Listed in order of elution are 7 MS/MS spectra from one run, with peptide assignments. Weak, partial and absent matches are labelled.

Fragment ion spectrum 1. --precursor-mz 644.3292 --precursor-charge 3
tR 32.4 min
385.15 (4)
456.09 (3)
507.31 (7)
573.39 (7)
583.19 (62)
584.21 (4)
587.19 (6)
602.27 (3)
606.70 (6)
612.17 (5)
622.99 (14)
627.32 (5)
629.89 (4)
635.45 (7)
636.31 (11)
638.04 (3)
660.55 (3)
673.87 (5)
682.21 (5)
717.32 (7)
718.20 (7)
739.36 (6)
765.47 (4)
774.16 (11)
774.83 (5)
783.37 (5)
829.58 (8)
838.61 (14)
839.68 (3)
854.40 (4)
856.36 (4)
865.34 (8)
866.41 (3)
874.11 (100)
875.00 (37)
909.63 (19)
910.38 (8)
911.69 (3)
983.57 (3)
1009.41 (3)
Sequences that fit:
1. LAAELNHVQEAMEGYKK: 90%
PTMs: none; Chemical formula: C84H135N23O27S; Organism: Mus musculus
Interpreted peaks:
- 385.15: b4
- 583.19: y15+++
- 660.55: y11++
- 717.32: y12++
- 774.16: y13++
- 838.61: y14++
- 874.11: y15++
- 909.63: y16++

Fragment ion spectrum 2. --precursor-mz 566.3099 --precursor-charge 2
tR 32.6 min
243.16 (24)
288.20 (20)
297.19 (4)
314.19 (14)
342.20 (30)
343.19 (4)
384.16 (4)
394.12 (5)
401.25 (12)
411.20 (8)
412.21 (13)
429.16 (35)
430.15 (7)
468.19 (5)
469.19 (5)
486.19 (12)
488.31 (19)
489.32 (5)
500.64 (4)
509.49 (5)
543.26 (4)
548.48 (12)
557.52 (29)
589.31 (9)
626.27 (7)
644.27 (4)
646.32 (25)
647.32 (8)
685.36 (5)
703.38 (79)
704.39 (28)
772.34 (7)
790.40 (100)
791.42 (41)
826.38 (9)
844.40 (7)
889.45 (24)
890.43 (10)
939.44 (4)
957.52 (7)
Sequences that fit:
1. GGQVSGGTSILR: 99%
PTMs: none; Chemical formula: C46H82N16O17; Organism: Mus musculus
Interpreted peaks:
- 243.16: b3
- 288.20: y2
- 314.19: a4
- 342.20: b4
- 384.16: y3-NH3
- 401.25: y3
- 411.20: b5-H2O
- 412.21: b5-NH3
- 429.16: b5
- 430.15: b5 M+1
- 468.19: b6-H2O
- 486.19: b6
- 488.31: y4
- 489.32: y4 M+1
- 509.49: y10++
- 543.26: b7
- 557.52: p-H2O++
- 589.31: y5
- 626.27: b8-H2O
- 644.27: b8
- 646.32: y6
- 647.32: y6 M+1
- 685.36: y7-H2O
- 703.38: y7
- 704.39: y7 M+1
- 772.34: y8-H2O
- 790.40: y8
- 791.42: y8 M+1
- 826.38: b10-H2O
- 844.40: b10
- 889.45: y9
- 890.43: y9 M+1
- 939.44: b11-H2O
- 957.52: b11

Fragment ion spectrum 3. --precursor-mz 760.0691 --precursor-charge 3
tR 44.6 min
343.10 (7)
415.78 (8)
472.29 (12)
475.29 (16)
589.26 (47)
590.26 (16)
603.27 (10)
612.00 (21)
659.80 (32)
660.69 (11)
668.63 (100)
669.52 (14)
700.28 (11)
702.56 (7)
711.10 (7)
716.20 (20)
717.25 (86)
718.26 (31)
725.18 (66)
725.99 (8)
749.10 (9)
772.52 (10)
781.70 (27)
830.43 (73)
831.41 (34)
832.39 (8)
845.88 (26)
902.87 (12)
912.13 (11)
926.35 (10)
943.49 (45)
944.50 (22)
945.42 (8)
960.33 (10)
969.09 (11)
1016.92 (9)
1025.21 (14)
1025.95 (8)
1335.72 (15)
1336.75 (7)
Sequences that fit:
1. TQIISATAHNANIILQNDNAR: 99%
PTMs: none; Chemical formula: C95H160N32O33; Organism: Mus musculus
Interpreted peaks:
- 415.78: y7++
- 472.29: y8++
- 475.29: y4
- 589.26: y5
- 590.26: y5 M+1
- 603.27: b12-NH3++ or b12-H2O++
- 612.00: b12++
- 659.80: b13-NH3++ or b13-H2O++
- 668.63: b13++
- 700.28: y6-NH3
- 717.25: y6
- 718.26: y6 M+1
- 725.18: b14++
- 772.52: b15-H2O++
- 781.70: b15++
- 830.43: y7
- 831.41: y7 M+1
- 845.88: b16++
- 902.87: b17++ or y17-H2O++
- 912.13: y17++
- 943.49: y8
- 944.50: y8 M+1
- 960.33: b18++
- 1016.92: b19++
- 1025.21: y19++
- 1335.72: b13
- 1336.75: b13 M+1

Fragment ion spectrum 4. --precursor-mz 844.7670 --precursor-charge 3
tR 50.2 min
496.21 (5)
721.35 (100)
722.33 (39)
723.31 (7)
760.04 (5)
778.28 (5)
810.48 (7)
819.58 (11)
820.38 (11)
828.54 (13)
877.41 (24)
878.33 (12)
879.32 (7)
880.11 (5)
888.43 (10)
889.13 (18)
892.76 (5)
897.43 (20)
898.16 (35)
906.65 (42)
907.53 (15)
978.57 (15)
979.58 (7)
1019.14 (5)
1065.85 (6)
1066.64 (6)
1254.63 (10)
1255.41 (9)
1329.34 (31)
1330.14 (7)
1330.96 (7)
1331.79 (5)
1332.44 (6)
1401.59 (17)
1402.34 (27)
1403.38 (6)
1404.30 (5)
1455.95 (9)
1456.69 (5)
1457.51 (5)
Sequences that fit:
1. VHLTQAGSSSVSITWTGVPGATGYR: 60%
Interpreted peaks:
- 496.21: y4
- 721.35: y7
- 722.33: y7 M+1
- 778.28: b15++
- 819.58: b16-H2O++
- 828.54: b16++
- 877.41: y9
- 878.33: y9 M+1
- 897.43: b18-H2O++
- 906.65: b18++
- 978.57: y10
- 979.58: y10 M+1
- 1019.14: b21++

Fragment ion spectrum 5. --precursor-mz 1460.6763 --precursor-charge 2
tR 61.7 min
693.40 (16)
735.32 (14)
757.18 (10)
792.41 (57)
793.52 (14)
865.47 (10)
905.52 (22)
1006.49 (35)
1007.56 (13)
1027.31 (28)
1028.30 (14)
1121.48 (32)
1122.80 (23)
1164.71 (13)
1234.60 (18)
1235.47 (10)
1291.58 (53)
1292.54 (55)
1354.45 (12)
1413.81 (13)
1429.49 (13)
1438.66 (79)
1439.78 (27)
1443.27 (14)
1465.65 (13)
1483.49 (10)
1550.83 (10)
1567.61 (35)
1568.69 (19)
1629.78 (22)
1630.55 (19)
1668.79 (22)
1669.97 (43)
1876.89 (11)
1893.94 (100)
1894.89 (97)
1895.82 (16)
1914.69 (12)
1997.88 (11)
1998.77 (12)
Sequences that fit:
1. FATVQYSDDPQTEFGLDTLGSGSDTIR: 90%
PTMs: none; Chemical formula: C126H190N32O48; Organism: Mus musculus
Interpreted peaks:
- 693.40: b6-NH3
- 735.32: y7
- 792.41: y8
- 793.52: y8 M+1
- 905.52: y9
- 1006.49: y10
- 1007.56: y10 M+1
- 1027.31: b9
- 1028.30: b9 M+1
- 1121.48: y11
- 1234.60: y12
- 1291.58: y13
- 1438.66: y14
- 1439.78: y14 M+1
- 1465.65: b13-NH3
- 1567.61: y15
- 1568.69: y15 M+1
- 1629.78: b14
- 1668.79: y16
- 1876.89: y18-NH3
- 1893.94: y18
- 1894.89: y18 M+1
- 1914.69: b17
- 1997.88: b18-H2O
- 1998.77: b18-H2O M+1

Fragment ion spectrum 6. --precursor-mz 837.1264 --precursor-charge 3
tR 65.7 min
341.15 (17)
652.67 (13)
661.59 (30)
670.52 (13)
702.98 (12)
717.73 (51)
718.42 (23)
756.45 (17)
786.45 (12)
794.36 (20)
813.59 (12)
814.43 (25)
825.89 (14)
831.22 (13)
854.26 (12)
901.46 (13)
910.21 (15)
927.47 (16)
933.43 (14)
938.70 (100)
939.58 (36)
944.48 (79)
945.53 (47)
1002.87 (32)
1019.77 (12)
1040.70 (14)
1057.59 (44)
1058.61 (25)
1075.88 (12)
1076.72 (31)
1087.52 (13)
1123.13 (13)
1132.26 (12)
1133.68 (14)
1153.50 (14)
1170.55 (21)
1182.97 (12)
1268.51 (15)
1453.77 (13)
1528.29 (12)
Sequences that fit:
1. ENDFKGLTSLYALILNNNKLTK: 99%
PTMs: none; Chemical formula: C113H185N29O35; Organism: Mus musculus
Interpreted peaks:
- 341.15: b3-H2O
- 670.52: b12++
- 702.98: y12++
- 717.73: y19+++ or b13-H2O++
- 814.43: y7-NH3
- 901.46: y16-NH3++ or y16-H2O++
- 910.21: y16++
- 927.47: y8-NH3
- 938.70: y17++
- 944.48: y8
- 945.53: y8 M+1
- 1002.87: y18++
- 1057.59: y9
- 1058.61: y9 M+1
- 1075.88: y19++
- 1087.52: b10-H2O
- 1133.68: y20++
- 1170.55: y10
- 1268.51: b11

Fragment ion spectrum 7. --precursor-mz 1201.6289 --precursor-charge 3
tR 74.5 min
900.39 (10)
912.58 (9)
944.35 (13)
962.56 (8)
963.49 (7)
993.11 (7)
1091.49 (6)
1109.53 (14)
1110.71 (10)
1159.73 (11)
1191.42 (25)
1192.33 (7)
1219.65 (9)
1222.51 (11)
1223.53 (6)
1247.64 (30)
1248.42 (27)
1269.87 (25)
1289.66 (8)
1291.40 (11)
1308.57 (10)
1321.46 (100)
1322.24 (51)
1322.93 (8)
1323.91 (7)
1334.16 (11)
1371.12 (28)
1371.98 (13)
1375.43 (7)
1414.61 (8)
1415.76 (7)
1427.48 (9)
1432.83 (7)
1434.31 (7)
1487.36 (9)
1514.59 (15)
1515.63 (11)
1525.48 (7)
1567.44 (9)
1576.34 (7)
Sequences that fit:
1. EIAFDSSLVFIPAEFRPAPLQNM[Oxidation]LPSLM[Oxidation]APLR: 90%
PTMs: oxidation on M23 and oxidation on M28; Chemical formula: C165H260N40O46S2; Organism: Mus musculus
Interpreted peaks:
- 900.39: y8
- 944.35: b9-H2O
- 962.56: b9
- 1109.53: b10
- 1110.71: b10 M+1
- 1191.42: y21++
- 1222.51: b11
- 1223.53: b11 M+1
- 1247.64: y22++
- 1321.46: y23++
- 1371.12: y24++
- 1427.48: y25++
- 1514.59: y27++

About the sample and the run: Sample: Mus musculus. The sample: treatment: pulsed SILAC heavy lysine diet. Protease: trypsin. Ions fragmented via CID. Low-resolution MS/MS; allow 0.5 m/z on fragment masses.